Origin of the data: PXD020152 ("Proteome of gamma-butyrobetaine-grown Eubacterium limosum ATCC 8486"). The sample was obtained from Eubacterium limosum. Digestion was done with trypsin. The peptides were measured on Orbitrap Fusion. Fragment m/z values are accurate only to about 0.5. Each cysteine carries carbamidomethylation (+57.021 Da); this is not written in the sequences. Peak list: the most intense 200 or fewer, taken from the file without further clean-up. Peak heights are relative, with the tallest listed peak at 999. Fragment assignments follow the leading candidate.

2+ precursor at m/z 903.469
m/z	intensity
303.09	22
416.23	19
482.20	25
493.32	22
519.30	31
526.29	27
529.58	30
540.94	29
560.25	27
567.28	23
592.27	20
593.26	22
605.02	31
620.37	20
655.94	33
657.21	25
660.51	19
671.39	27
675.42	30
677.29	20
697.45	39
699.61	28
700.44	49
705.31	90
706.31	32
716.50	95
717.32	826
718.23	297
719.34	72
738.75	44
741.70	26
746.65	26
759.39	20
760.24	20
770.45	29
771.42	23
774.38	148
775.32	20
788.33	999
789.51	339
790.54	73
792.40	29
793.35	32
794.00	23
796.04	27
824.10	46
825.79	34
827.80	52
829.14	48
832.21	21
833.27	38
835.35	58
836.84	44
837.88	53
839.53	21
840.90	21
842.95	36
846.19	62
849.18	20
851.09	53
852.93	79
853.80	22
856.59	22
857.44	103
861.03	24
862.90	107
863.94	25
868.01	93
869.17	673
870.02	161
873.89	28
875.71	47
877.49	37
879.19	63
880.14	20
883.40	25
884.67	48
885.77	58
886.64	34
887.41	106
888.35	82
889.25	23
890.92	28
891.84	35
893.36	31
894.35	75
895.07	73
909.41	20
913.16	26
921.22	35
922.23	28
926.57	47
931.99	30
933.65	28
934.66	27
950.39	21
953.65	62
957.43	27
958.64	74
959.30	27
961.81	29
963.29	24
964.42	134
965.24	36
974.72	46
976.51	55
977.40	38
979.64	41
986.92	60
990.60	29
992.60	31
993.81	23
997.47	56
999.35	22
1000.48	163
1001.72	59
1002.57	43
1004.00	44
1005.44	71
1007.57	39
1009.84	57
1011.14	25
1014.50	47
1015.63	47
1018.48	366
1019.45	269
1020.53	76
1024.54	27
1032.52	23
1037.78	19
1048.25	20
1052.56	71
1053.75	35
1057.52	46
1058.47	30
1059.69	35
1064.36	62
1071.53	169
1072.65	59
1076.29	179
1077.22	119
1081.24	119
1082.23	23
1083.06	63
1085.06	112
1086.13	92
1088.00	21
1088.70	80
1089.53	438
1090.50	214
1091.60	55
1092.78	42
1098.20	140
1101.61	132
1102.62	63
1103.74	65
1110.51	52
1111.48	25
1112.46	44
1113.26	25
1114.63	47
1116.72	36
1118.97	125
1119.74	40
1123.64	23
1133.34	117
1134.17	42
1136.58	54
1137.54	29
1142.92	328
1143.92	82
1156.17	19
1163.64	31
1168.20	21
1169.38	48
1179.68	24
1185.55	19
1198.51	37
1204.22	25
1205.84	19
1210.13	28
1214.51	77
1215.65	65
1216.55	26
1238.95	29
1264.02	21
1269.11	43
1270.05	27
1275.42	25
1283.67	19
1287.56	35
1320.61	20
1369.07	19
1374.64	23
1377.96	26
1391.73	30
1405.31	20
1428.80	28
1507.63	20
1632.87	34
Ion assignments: 303.09 [y2] | 519.30 [y4] | 717.32 [y6] | 788.33 [y7] | 1014.50 [y9] | 1101.61 [y10] | 1428.80 [y13] | 592.27 [b5] | 705.31 [b6] | 792.40 [b7] | 1018.48 [b9] | 1089.53 [b10] | 1287.56 [b12] | 1374.64 [b13] | 883.40 [y8-H2O] | 997.47 [y9-NH3] | 774.38 [b7-H2O] | 887.41 [b8-H2O] | 1000.48 [b9-H2O] | 1071.53 [b10-H2O] | 677.29 [a6] | 706.31 [b6 13C] | 718.23 [y6 13C] | 775.32 [b7-H2O 13C] | 789.51 [y7 13C] | 1019.45 [b9 13C] | 1072.65 [b10-H2O 13C] | 1090.50 [b10 13C] | 1102.62 [y10 13C]
Best candidate: YDVDVISLIAPTSEQR
Reliability: 90%
Other contenders: none close
Mods: none
Elemental formula: C79H128N20O28
Calculated monoisotopic mass: 1804.9207 Da
Cleavages seen: 9 of 15
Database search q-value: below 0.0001
Observed mass: 1804.923 Da